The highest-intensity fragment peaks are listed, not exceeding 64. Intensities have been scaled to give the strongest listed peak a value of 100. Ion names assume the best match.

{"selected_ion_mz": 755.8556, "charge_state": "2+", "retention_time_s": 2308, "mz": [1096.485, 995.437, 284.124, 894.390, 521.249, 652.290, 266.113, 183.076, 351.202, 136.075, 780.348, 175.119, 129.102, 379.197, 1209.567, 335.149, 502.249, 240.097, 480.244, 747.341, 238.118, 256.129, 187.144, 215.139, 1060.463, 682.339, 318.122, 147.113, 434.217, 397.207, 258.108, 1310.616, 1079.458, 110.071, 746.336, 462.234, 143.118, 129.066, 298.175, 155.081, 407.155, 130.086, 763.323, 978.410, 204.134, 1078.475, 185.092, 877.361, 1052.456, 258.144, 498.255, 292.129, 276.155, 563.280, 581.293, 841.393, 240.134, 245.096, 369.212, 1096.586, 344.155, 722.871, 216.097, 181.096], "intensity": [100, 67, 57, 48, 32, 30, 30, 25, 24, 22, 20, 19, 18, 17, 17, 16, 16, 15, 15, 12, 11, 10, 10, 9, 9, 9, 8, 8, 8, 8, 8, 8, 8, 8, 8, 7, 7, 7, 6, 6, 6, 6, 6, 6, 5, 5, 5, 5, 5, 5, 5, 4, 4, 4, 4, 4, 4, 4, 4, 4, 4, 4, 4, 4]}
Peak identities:
y1: 175.119
b2-H2O: 183.076
internal TL-CO: 187.144
internal TL: 215.139
internal TN: 216.097
b3-H2O: 284.124
y2-NH3: 318.122
y2: 335.149
internal TNQ: 344.155
b4-H2O: 397.207
y3: 434.217
b5-H2O: 498.255
y4: 521.249
y5: 652.290
parent-NH3 2+: 747.341
y6-NH3: 763.323
y6: 780.348
y7-NH3: 877.361
y7: 894.390
y8-NH3: 978.410
y8: 995.437
b10-NH3: 1060.463
y9-H2O: 1078.475
y9-NH3: 1079.458
y9: 1096.485
y10: 1209.567
y11: 1310.616
Proposed peptides: {"(+42.01)-TGTLTTNQMSVC(+57.02)R": "99%"}
Formula: C59H103N19O23S2; Explained intensity: 62%; Precursor neutral mass: 1509.697 Da; Residues the ladder does not order: T1-G2

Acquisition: Organism of origin: Homo sapiens. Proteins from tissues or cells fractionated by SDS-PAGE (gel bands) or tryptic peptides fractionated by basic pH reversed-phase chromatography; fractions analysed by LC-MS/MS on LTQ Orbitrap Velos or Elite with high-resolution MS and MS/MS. Sample details: clinical group: histologically normal; time: adult; material: heart; extract: SDS-PAGE gel protein fractionation; method: gel fractionation, LTQ Orbitrap Elite; fraction: 08. Enzyme used for proteolysis: trypsin. Dissociation method: HCD.